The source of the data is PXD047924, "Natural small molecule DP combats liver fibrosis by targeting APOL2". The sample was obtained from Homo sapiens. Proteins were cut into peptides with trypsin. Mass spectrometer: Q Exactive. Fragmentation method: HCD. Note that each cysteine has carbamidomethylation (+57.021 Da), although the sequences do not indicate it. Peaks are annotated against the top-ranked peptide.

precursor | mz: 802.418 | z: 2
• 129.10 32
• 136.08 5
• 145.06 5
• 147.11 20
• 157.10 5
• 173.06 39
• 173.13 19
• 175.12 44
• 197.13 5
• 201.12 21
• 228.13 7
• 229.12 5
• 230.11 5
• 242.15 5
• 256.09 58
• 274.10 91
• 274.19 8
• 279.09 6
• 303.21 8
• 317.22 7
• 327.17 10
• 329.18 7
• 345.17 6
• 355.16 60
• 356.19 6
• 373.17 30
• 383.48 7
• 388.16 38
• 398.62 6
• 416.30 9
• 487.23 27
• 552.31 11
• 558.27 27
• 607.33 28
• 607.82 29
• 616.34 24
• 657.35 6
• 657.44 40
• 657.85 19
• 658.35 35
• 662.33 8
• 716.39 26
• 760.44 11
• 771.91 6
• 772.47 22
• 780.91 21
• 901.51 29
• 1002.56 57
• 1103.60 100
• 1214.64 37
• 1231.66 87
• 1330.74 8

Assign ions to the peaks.
  175.12 y(1)
  303.21 y(2)
  416.30 y(3)
  657.44 y(5)
  772.47 y(6)
  901.51 y(7)
  1002.56 y(8)
  1103.60 y(9)
  552.31 y(9)++
  1231.66 y(10)
  616.34 y(10)++
  1330.74 y(11)
  716.39 y(12)++
  173.06 b(1)
  274.10 b(2)
  373.17 b(3)
  1214.64 y(10)-NH3
  607.33 y(10)-H2O++
  607.82 y(10)-NH3++
  657.35 y(11)-NH3++
  256.09 b(2)-H2O
  355.16 b(3)-H2O
  145.06 a(1)
  345.17 a(3)
  173.13 internal TV-CO
  201.12 internal TV
  228.13 internal VQ
  230.11 internal QT
  242.15 internal QI
  329.18 internal TVQ

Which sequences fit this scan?
1. (+43.01)-ETVQTTEDQILKR: 0.90

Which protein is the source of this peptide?
Vinculin (VCL, P18206), residues 60 to 72.